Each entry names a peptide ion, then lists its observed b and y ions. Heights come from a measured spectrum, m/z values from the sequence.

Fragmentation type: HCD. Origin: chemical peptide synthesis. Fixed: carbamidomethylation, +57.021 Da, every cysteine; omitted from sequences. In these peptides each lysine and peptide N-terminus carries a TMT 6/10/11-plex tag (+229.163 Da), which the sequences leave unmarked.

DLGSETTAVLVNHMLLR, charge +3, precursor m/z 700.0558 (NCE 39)
175.119|45 [y1]
288.203|15 [y2]
335.197|22 [y5^2]
345.197|25 [b1]
392.218|16 [y6^2]
401.287|27 [y3]
441.753|13 [y7^2]
498.295|16 [y8^2]
515.303|49 [b3]
532.328|45 [y4]
547.829|5 [y9^2]
583.347|4 [y10^2]
602.335|65 [b4]
669.386|45 [y5]
731.377|95 [b5]
783.429|100 [y6]
783.920|4 [b13^2]
832.425|36 [b6]
882.498|100 [y7]
933.473|35 [b7]
995.582|93 [y8]
1004.510|73 [b8]
1094.650|35 [y9]
1103.578|31 [b9]
1165.687|20 [y10]
1216.662|9 [b10]
1266.735|7 [y11]
1315.731|2 [b11]
1429.774|2 [b12]

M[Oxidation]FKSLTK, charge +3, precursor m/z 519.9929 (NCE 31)
376.276|70 [y1]
377.206|21 [b1]
441.270|46 [b3^2]
477.323|61 [y2]
484.786|20 [b4^2]
517.852|38 [y5^2]
541.328|39 [b5^2]
591.387|100 [y6^2]
677.440|40 [y4]
1182.696|12 [b6]

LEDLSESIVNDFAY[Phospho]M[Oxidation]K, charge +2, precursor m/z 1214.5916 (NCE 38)
343.254|31 [b1]
376.276|46 [y1]
472.297|27 [b2]
523.311|5 [y2]
587.324|100 [b3]
700.408|23 [b4]
766.341|3 [y3]
787.440|17 [b5]
837.378|3 [y4]
916.482|25 [b6]
921.433|10 [y13^2]
984.446|5 [y5]
1003.515|37 [b7]
1116.599|19 [b8]
1215.667|32 [b9]
1329.710|5 [b10]
1444.737|10 [b11]
1591.805|3 [b12]

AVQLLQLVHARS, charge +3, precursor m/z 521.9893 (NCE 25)
235.627|17 [y4^2]
262.151|4 [y2]
285.161|18 [y5^2]
301.207|1 [b1]
333.188|19 [y3]
341.703|17 [y6^2]
400.276|5 [b2]
405.733|20 [y7^2]
462.275|15 [y8^2]
470.247|67 [y4]
518.817|3 [y9^2]
528.334|52 [b3]
569.315|68 [y5]
616.390|10 [b9^2]
632.380|1 [y11^2]
641.418|100 [b4]
651.908|4 [b10^2]
682.399|50 [y6]
754.502|31 [b5]
810.458|53 [y7]
882.561|24 [b6]
923.542|6 [y8]
995.645|7 [b7]
1094.714|4 [b8]

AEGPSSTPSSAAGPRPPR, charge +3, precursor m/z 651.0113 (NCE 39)
175.119|46 [y1]
263.166|2 [y4^2]
272.172|5 [y2]
301.207|52 [b1]
311.693|7 [y5^2]
340.204|14 [y6^2]
369.224|89 [y3]
375.722|14 [y7^2]
411.241|10 [y8^2]
430.250|86 [b2]
454.757|14 [y9^2]
487.271|100 [b3]
546.799|78 [y11^2]
584.324|3 [b4]
597.323|11 [y12^2]
622.378|8 [y5]
640.839|10 [y13^2]
671.356|59 [b5]
679.400|15 [y6]
684.355|7 [y14^2]
732.881|31 [y15^2]
750.437|17 [y7]
758.388|58 [b6]
761.392|91 [y16^2]
791.905|29 [b15^2]
821.474|7 [y8]
825.913|35 [y17^2]
840.431|6 [b16^2]
859.436|79 [b7]
888.958|26 [b17^2]
908.506|9 [y9]
995.538|9 [y10]
1092.591|28 [y11]
1201.590|3 [b11]
1272.627|2 [b12]
1329.648|2 [b13]

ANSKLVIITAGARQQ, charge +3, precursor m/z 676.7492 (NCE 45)
147.076|14 [y1]
275.135|6 [y2]
301.207|29 [b1]
415.250|20 [b2]
430.274|62 [b4^2]
431.236|7 [y3]
486.816|93 [b5^2]
502.273|17 [y4]
536.350|100 [b6^2]
592.892|56 [b7^2]
630.332|17 [y6]
649.434|18 [b8^2]
699.958|7 [b9^2]
731.379|25 [y7]
763.987|5 [b11^2]
799.506|3 [b12^2]
844.464|21 [y8]
859.540|5 [b4]
864.520|3 [y14^2]
957.548|19 [y9]
972.624|4 [b5]
1056.616|12 [y10]
1071.693|3 [b6]
1169.700|10 [y11]
1184.777|2 [b7]

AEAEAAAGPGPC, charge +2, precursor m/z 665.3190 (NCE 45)
179.048|46 [y1]
276.101|100 [y2]
301.207|17 [b1]
333.123|24 [y3]
430.175|13 [y4]
430.250|30 [b2]
487.197|2 [y5]
501.287|23 [b3]
630.330|65 [b4]
701.367|55 [b5]
772.404|31 [b6]
843.441|9 [b7]
900.462|5 [b8]

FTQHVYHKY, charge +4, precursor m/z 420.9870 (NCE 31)
182.081|8 [y1]
338.703|20 [y3^2]
359.201|6 [y6^3]
372.206|100 [b4^2]
377.239|24 [b1]
381.536|11 [b7^3]
420.234|11 [y4^2]
421.740|39 [b5^2]
469.768|13 [y5^2]
478.286|28 [b2]
500.622|4 [b8^3]
503.271|21 [b6^2]
538.298|17 [y6^2]
539.339|58 [y2]
571.801|2 [b7^2]
606.345|47 [b3]
652.851|2 [y8^2]
676.398|19 [y3]
743.404|13 [b4]
839.461|18 [y4]
842.472|3 [b5]
938.530|3 [y5]
1005.536|3 [b6]

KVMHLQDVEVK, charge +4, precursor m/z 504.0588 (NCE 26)
238.176|6 [y2^2]
318.870|2 [b4^3]
352.231|2 [y4^2]
356.565|3 [b5^3]
376.276|42 [y1]
399.251|28 [b6^3]
409.272|2 [b3^2]
437.593|100 [b7^3]
470.616|44 [b8^3]
473.774|3 [y6^2]
475.344|42 [y2]
477.802|30 [b4^2]
513.630|60 [b9^3]
534.344|21 [b5^2]
546.653|8 [b10^3]
598.373|8 [b6^2]
604.387|51 [y3]
655.886|30 [b7^2]
703.455|9 [y4]
705.421|15 [b8^2]
769.942|15 [b9^2]
818.482|18 [y5]
819.476|6 [b10^2]